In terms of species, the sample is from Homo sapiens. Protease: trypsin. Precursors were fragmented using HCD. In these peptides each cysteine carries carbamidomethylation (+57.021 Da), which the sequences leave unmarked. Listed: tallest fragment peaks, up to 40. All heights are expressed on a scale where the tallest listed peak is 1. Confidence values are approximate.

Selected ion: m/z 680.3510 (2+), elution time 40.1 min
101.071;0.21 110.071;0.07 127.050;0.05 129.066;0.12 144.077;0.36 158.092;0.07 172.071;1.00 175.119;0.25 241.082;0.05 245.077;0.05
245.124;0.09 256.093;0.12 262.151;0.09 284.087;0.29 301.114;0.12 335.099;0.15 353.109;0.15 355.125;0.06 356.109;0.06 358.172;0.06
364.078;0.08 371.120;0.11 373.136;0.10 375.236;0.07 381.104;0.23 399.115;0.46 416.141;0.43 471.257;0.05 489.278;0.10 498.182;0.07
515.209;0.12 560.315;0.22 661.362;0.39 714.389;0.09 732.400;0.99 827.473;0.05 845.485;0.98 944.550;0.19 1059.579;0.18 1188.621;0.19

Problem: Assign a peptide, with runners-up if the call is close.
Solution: [Carbamyl]-QEDVIATANLSR (prob. 0.99)

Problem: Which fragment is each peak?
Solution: 172.071: b1, 732.400: y7, 845.485: y8, 399.115: b3-NH3, 416.141: b3, 661.362: y6, 144.077: a1, 284.087: b2-NH3, 175.119: y1, 560.315: y5, 101.071: imm(Q), 944.550: y9, 1188.621: y11, 1059.579: y10, 301.114: b2, 515.209: b4, 489.278: y4, 262.151: y2, 245.124: y2-NH3, 714.389: y7-H2O, 158.092: y1-NH3, 498.182: b4-NH3, 375.236: y3, 358.172: int ATAN, 827.473: y8-H2O, 245.077: int ED

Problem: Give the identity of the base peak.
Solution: m/z 172.071 corresponds to b1, i.e. the first residue (Q), charge 1+.